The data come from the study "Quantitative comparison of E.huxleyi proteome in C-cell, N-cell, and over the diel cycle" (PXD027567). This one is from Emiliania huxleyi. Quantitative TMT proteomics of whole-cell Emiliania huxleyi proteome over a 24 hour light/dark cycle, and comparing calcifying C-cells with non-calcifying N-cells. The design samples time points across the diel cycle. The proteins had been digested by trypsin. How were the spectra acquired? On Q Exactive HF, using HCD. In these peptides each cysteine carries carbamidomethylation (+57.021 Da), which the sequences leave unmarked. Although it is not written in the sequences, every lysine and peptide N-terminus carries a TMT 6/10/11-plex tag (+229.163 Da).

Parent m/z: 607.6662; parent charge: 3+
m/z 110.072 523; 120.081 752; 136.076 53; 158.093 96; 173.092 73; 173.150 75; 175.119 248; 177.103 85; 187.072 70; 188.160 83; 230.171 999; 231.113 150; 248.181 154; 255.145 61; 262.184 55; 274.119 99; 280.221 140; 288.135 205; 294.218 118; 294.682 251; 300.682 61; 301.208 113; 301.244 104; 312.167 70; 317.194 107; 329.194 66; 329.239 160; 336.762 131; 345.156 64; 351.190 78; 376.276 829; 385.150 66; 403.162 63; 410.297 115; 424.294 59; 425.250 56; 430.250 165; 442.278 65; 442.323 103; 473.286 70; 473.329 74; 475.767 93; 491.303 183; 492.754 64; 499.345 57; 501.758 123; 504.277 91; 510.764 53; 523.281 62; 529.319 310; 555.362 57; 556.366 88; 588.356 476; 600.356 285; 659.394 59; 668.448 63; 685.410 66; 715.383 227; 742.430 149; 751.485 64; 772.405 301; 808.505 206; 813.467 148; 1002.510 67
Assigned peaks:
230.171: whole tag
376.276: y1
120.081: imm. F
588.356: y3
529.319: b3
772.405: b6
600.356: b4
294.682: y3^2
715.383: b5
491.303: y2
430.250: b2
301.208: b1
173.092: int TA
187.072: int AD
1002.510: b8-H2O
659.394: y4
ID: AEVADGFTAAAPDK
Confidence in the match: firm, 99%
Elemental formula: C75[13C]8H131N17[15N]2O26
Calculated mass: 1819.9722 Da
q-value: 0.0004
Neutral mass: 1819.977 Da
Order not shown by the fragments: F7-A10
Probably mixed in: VLGGEGAHGM(+15.99)LILGPR (3+), giving y1 175.119, y3 329.194, y4 442.278, b2 442.323, b3 499.345, y5 555.362, b4 556.366, y6 668.448, b5 685.410, b6 742.430, b7 813.467